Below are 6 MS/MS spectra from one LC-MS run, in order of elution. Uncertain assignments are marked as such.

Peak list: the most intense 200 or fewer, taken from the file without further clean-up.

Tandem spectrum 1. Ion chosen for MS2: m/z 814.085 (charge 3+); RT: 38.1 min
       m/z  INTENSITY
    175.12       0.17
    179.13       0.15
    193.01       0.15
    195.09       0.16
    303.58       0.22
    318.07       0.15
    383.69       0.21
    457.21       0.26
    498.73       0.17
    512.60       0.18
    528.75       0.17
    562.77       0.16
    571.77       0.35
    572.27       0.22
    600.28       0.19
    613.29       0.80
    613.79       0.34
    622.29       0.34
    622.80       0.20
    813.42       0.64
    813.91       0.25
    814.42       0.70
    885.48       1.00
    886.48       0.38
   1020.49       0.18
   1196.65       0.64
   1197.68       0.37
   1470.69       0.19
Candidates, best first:
1. RGTQADHFTQTPLTPGTEVQVR at M+1 | 0.90
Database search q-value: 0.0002
Neutral mass: 2439.233 Da (M+1 peak)
Ion assignments: 175.12 y_1, 383.69 b_7++, 457.21 b_8++, 498.73 b_9-H2O++, 562.77 b_10-H2O++, 571.77 b_10++, 572.27 b_10++ isotope, 613.29 b_11-H2O++, 613.79 b_11-H2O++ isotope, 622.29 b_11++, 622.80 b_11++ isotope, 885.48 y_8, 886.48 y_8 isotope, 1196.65 y_11

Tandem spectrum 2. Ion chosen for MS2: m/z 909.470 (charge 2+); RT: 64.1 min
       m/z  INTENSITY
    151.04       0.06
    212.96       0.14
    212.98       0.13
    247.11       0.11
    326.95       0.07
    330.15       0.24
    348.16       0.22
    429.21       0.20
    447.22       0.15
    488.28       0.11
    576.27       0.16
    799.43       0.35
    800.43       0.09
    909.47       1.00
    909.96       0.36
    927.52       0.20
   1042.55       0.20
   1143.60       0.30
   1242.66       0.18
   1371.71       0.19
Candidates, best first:
1. (+27.99)-FATVEVTDKPVDEALR | 0.90
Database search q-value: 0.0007
Neutral mass: 1816.925 Da
Ion assignments: 247.11 b_2, 330.15 b_3-H2O, 348.16 b_3, 429.21 b_4-H2O, 447.22 b_4, 488.28 y_4, 576.27 b_5, 799.43 y_7, 800.43 y_7 isotope, 909.47 p++, 909.96 p++ isotope, 927.52 y_8, 1042.55 y_9, 1143.60 y_10, 1242.66 y_11, 1371.71 y_12

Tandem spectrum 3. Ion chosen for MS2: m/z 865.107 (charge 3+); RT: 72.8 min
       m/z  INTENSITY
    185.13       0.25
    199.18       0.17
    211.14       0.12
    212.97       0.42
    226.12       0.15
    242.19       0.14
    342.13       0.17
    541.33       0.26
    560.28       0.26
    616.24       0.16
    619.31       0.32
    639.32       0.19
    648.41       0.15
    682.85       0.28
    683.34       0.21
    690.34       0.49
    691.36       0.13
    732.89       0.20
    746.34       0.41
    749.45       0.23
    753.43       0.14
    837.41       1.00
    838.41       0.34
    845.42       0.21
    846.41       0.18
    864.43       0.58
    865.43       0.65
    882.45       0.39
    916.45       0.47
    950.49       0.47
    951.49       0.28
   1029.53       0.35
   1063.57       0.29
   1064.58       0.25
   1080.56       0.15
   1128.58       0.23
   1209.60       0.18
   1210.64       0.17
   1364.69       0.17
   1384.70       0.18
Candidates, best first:
1. AILKDPEDPTQC(+71.04)FLLFANQTEK at M+1 | 0.98
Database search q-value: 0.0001
Protein: NADH-cytochrome b5 reductase 1 (CYB5R1, Q3MHW9)
Neutral mass: 2592.299 Da (M+1 peak)
Ion assignments: 185.13 b_2, 242.19 int. LK, 342.13 int. DPE, 541.33 b_5, 619.31 y_5, 690.34 y_6, 837.41 y_7, 838.41 y_7 isotope, 882.45 b_8, 950.49 y_8, 951.49 y_8 isotope, 1063.57 y_9, 1064.58 y_9 isotope, 1080.56 b_10, 1210.64 y_10, 1384.70 y_11

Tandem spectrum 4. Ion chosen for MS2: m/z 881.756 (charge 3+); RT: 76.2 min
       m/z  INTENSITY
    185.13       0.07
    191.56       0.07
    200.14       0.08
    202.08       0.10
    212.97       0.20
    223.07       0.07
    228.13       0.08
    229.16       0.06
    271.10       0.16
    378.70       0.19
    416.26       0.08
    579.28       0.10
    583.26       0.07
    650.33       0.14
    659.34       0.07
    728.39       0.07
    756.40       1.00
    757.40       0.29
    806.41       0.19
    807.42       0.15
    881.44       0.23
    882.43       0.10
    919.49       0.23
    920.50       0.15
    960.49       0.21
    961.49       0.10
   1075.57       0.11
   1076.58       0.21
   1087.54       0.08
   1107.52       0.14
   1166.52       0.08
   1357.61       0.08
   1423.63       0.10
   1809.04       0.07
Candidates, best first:
1. NSSLSEFVQNLSQTM(+15.99)GFPQDQIR at M+1 | 0.85
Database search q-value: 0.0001
Protein: Ubiquitin carboxyl-terminal hydrolase 7 (USP7, A0AAA9RSD8)
Neutral mass: 2642.246 Da (M+1 peak)
Ion assignments: 200.14 int. VQ-CO, 202.08 b_2, 228.13 int. VQ, 271.10 b_3-H2O, 378.70 y_6++, 416.26 y_3, 659.34 y_5, 756.40 y_6, 757.40 y_6 isotope, 960.49 y_8, 961.49 y_8 isotope, 1107.52 y_9

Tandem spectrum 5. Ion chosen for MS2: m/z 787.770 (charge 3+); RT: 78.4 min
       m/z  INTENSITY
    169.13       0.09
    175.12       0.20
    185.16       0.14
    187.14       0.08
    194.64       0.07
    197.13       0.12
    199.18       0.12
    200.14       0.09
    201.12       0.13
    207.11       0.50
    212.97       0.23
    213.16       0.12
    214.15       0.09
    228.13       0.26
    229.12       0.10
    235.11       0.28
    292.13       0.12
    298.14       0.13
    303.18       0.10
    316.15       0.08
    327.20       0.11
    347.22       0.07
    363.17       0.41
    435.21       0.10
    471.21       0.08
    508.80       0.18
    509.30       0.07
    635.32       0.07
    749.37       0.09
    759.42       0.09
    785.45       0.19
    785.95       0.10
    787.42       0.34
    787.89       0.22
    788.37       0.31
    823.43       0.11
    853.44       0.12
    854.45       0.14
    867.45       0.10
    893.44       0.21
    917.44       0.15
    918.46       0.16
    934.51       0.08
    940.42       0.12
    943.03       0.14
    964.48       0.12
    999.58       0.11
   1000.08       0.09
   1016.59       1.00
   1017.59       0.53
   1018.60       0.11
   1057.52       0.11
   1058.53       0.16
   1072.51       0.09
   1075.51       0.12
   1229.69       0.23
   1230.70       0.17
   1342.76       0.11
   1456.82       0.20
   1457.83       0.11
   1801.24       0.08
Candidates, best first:
1. AYQIDTVINLNVPFEVIKQR at M+1 | 0.99
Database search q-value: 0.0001
Protein: GTP:AMP phosphotransferase AK3, mitochondrial (AK3, P08760)
Neutral mass: 2360.288 Da (M+1 peak)
Ion assignments: 169.13 int. VP-CO, 175.12 y_1, 185.16 int. VI-CO, 197.13 int. VP, 200.14 int. IN-CO, 201.12 int. TV, 207.11 a_2, 213.16 int. VI, 228.13 int. IN, 229.12 int. ID, 235.11 b_2, 292.13 int. YQ, 298.14 int. DTV-H2O, 303.18 y_2, 316.15 int. DTV, 327.20 int. VIN, 363.17 b_3, 508.80 y_8++, 509.30 y_8++ isotope, 785.45 y_13++, 785.95 y_13++ isotope, 934.51 y_16-NH3++, 943.03 y_16++, 999.58 y_17++, 1000.08 y_17++ isotope, 1016.59 y_8, 1017.59 y_8 isotope, 1018.60 y_8 2nd isotope, 1229.69 y_10, 1230.70 y_10 isotope, 1342.76 y_11, 1456.82 y_12, 1457.83 y_12 isotope

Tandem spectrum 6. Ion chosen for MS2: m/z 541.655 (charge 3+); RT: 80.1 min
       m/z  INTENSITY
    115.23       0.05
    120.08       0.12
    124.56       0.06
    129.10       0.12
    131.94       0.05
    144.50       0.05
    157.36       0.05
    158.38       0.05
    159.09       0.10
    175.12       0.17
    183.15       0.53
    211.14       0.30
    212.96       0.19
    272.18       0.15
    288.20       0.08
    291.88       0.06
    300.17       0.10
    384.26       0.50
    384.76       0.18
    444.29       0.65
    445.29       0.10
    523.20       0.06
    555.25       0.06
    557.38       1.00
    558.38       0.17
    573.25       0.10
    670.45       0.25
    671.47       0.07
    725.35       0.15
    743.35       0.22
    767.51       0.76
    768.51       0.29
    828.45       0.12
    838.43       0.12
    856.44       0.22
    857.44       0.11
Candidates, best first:
1. (+27.99)-SKAEELGLPILGVLR | 0.80
Neutral mass: 1621.943 Da
Ion assignments: 175.12 y_1, 183.15 int. LP-CO, 211.14 int. LP, 288.20 y_2, 384.26 y_7++, 384.76 y_7++ isotope, 444.29 y_4, 445.29 y_4 isotope, 555.25 b_5-H2O, 557.38 y_5, 558.38 y_5 isotope, 573.25 b_5, 725.35 b_7-H2O, 743.35 b_7, 767.51 y_7, 768.51 y_7 isotope, 838.43 b_8-H2O, 856.44 b_8, 857.44 b_8 isotope

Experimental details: The biological source of the sample is Bos taurus. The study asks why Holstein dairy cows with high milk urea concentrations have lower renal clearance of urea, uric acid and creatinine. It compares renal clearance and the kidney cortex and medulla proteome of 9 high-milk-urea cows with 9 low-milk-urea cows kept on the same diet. Conditions of this sample: strain: German Holstein; material: kidney cortex and medulla; medium: total mixed ration, 15% crude protein. Protease for the digest: trypsin. Measured on Q Exactive HF.